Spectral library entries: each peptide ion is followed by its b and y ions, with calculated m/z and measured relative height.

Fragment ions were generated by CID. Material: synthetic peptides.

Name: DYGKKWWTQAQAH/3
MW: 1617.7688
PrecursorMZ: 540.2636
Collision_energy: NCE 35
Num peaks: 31
213.608 1 y4++
227.114 14 y2+
232.611 1 b4++
277.638 1 y5++
279.098 10 b2+
296.658 2 b5++
355.172 6 y3+
426.210 41 y4+
482.737 14 b7++
514.241 10 y8++
533.261 1 b8++
554.268 17 y5+
578.288 19 y9++
592.309 7 b5+
597.291 11 b9++
632.809 10 b10++
642.336 10 y10++
655.316 44 y6+
670.847 100 y11++
732.357 22 b12++
752.378 5 y12++
778.388 7 b6+
841.395 12 y7+
964.468 6 b7+
1027.474 9 y8+
1065.515 2 b8+
1155.569 1 y9+
1193.574 1 b9+
1264.611 1 b10+
1283.664 1 y10+
1340.686 1 y11+

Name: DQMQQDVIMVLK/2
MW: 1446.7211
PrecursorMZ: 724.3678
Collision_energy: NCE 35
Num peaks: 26
244.093 27 b2+
260.197 29 y2+
351.733 1 y6++
359.265 16 y3+
375.133 21 b3+
409.246 2 y7++
473.276 2 y8++
490.306 65 y4+
503.192 24 b4+
537.305 4 y9++
602.825 66 y10++
603.390 51 y5+
631.250 15 b5+
666.854 5 y11++
702.458 28 y6+
746.277 7 b6+
817.485 33 y7+
845.346 18 b7+
945.544 68 y8+
958.430 33 b8+
1073.602 62 y9+
1089.470 23 b9+
1188.539 100 b10+
1204.643 64 y10+
1301.623 22 b11+
1332.701 1 y11+

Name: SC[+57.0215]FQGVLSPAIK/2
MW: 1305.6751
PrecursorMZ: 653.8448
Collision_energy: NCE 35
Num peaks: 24
248.070 22 b2+
260.197 3 y2+
331.234 1 y3+
364.239 1 y7++
392.750 1 y8++
395.138 14 b3+
428.287 87 y4+
456.779 1 y9++
515.319 96 y5+
523.197 23 b4+
530.313 12 y10++
580.218 9 b5+
610.329 5 y11++
628.403 100 y6+
679.287 36 b6+
727.471 15 y7+
784.493 78 y8+
792.371 51 b7+
879.403 49 b8+
912.551 35 y9+
976.456 1 b9+
1047.493 3 b10+
1059.620 51 y10+
1160.577 19 b11+

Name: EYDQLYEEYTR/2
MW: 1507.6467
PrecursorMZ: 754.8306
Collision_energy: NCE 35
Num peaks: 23
276.167 7 y2+
293.113 2 b2+
349.161 1 y5++
408.140 2 b3+
439.230 20 y3+
487.235 1 y7++
536.199 2 b4+
551.264 3 y8++
568.273 32 y4+
608.778 3 y9++
649.283 17 b5+
690.309 2 y10++
697.315 67 y5+
812.346 10 b6+
860.378 100 y6+
941.389 6 b7+
973.463 32 y7+
1070.431 5 b8+
1101.521 8 y8+
1216.548 15 y9+
1233.495 4 b9+
1334.542 2 b10+
1379.611 1 y10+

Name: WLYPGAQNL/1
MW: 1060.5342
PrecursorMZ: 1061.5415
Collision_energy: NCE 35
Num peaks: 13
300.171 1 b2+
374.203 1 y3+
445.241 1 y4+
463.234 1 b3+
502.262 1 y5+
560.287 1 b4+
599.315 100 y6+
617.308 1 b5+
688.345 7 b6+
762.378 50 y7+
816.404 10 b7+
875.462 1 y8+
930.447 8 b8+

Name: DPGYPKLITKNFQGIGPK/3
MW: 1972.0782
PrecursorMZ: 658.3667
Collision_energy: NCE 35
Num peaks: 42
213.087 3 b2+
236.150 1 y5++
244.166 3 y2+
270.108 6 b3+
300.179 1 y6++
301.187 5 y3+
386.205 1 b7++
414.271 2 y4+
430.735 3 y8++
433.172 8 b4+
471.293 5 y5+
493.271 2 b9++
494.782 4 y9++
530.225 3 b5+
545.306 6 y10++
557.319 9 b10++
599.351 8 y6+
601.848 7 y11++
614.340 51 b11++
687.874 3 b12++
722.438 7 y13++
746.420 12 y7+
770.964 100 y14++
771.404 100 b7+
780.414 3 b14++
836.956 3 b15++
852.496 11 y15++
860.462 23 y8+
865.467 7 b16++
881.007 29 y16++
884.488 6 b8+
913.994 5 b17++
929.533 4 y17++
985.535 4 b9+
988.557 3 y9+
1089.605 3 y10+
1113.630 3 b10+
1202.689 1 y11+
1227.673 1 b11+
1315.773 1 y12+
1374.742 1 b12+
1443.868 1 y13+

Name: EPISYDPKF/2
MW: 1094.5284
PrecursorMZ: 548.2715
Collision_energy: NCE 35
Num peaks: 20
166.086 7 y1+
227.103 1 b2+
253.634 1 y4++
294.181 15 y2+
335.166 1 y5++
340.187 1 b3+
378.682 1 y6++
391.234 100 y3+
427.219 15 b4+
435.224 20 y7++
465.732 7 b8++
483.750 2 y8++
506.261 70 y4+
590.282 2 b5+
669.324 32 y5+
705.309 37 b6+
756.356 32 y6+
802.362 1 b7+
869.440 2 y7+
930.457 1 b8+

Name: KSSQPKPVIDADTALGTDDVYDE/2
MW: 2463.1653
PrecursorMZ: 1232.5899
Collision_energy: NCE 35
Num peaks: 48
426.151 3 y3+
431.225 3 b4+
525.219 2 y4+
528.278 2 b5+
576.325 2 b11++
640.246 3 y5+
656.373 23 b6+
684.362 1 b13++
719.880 2 b14++
753.425 2 b7+
755.273 7 y6+
776.422 4 b15++
804.933 3 b16++
852.494 12 b8+
855.457 6 b17++
856.321 4 y7+
912.971 42 b18++
913.342 42 y8+
965.578 24 b9+
968.955 2 y18++
970.484 38 b19++
1017.481 6 y19++
1020.018 26 b20++
1026.426 21 y9+
1080.605 60 b10+
1081.510 18 y20++
1097.463 8 y10+
1101.550 46 b21++
1125.026 7 y21++
1151.642 17 b11+
1159.063 100 b22++
1168.542 21 y22++
1198.511 22 y11+
1266.669 52 b12+
1313.538 1 y12+
1367.717 15 b13+
1384.575 13 y13+
1438.754 30 b14+
1499.602 3 y14+
1551.838 53 b15+
1608.859 11 b16+
1612.686 3 y15+
1709.907 7 b17+
1711.755 1 y16+
1808.807 14 y17+
1824.934 9 b18+
1936.902 1 y18+
1939.961 4 b19+